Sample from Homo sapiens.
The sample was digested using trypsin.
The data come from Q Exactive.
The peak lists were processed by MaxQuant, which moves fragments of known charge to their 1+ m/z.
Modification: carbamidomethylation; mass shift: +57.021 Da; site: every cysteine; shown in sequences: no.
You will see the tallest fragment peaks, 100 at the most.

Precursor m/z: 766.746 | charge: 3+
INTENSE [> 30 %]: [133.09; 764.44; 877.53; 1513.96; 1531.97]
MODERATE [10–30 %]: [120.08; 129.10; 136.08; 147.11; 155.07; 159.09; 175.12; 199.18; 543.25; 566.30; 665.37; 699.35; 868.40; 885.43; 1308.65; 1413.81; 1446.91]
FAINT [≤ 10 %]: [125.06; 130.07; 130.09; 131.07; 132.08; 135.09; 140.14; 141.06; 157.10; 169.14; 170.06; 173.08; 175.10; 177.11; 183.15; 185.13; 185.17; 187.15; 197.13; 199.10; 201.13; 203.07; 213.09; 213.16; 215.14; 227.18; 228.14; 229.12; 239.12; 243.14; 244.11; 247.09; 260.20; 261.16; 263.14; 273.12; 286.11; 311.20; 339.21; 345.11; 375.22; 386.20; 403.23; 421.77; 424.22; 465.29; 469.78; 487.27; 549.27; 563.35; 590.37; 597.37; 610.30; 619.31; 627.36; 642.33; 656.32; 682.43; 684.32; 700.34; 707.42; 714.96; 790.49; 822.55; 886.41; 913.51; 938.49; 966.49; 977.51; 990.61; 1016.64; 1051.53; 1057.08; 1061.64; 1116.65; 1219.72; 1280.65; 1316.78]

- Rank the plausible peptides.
  WGVSSRPDPPSAAILVVYLDR
Certainty: confident

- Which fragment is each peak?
  y7 (877.53) | y6 (764.44) | Imm-W (159.09) | y5 (665.37) | b8 (885.43) | y1 (175.12) | y13 (1413.81) | b13 (1308.65) | y4 (566.30) | Imm-Y (136.08) | b8-NH3 (868.40) | y8 (990.61) | b2 (244.11) | b12^2 (619.31) | y4-NH3 (549.27) | y2-NH3 (273.12) | y9 (1061.64) | b6-NH3 (656.32) | b12-H2O^2 (610.30) | internal-PPSAA (424.22) | y13^2 (707.42) | y3 (403.23) | y11 (1219.72) | y12 (1316.78) | a13 (1280.65)

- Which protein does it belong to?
  Extended synaptotagmin-1 (ESYT1, Q9BSJ8), residues 466 to 486.

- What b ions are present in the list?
  b2, b8, b12 and b13.

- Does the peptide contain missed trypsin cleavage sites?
  Count: 0.

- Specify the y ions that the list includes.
  y1, y3, y4, y5, y6, y7, y8, y9, y11, y12 and y13.